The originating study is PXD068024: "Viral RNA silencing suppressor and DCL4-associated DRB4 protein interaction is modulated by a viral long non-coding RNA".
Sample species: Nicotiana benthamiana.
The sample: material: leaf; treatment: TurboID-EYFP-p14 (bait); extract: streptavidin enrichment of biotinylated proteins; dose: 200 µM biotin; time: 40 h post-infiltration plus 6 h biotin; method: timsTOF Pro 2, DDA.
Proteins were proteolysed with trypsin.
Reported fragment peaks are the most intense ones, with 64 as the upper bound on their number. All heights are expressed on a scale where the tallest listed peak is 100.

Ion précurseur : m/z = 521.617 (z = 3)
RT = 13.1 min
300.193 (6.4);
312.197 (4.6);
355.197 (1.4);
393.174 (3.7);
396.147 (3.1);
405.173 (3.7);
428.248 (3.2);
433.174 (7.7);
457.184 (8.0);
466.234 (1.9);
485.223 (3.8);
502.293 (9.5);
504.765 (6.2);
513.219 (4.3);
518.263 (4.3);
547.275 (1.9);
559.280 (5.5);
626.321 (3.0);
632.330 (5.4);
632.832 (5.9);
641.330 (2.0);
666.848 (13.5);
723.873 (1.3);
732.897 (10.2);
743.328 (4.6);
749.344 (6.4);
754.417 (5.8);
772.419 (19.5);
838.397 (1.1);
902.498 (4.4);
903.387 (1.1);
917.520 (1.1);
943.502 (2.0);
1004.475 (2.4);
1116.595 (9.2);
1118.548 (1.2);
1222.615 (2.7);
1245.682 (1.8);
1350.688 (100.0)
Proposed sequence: VLSFSEKPKGDDLK
P(correct): 90%
Other possibilities: none close
PTMs: none; Chemical formula: C70H115N17O23; Share of listed intensity explained: 60%; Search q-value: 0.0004; Neutral mass: 1561.829 Da
Ion assignments: y5 at 547.275, y7 at 772.419, y10 at 1116.595, y11++ at 632.330, y12 at 1350.688, b3 at 300.193, y7-H2O at 754.417, y12-H2O++ at 666.848, y13-NH3++ at 723.873, internal EKP at 355.197, y11++ isotope at 632.832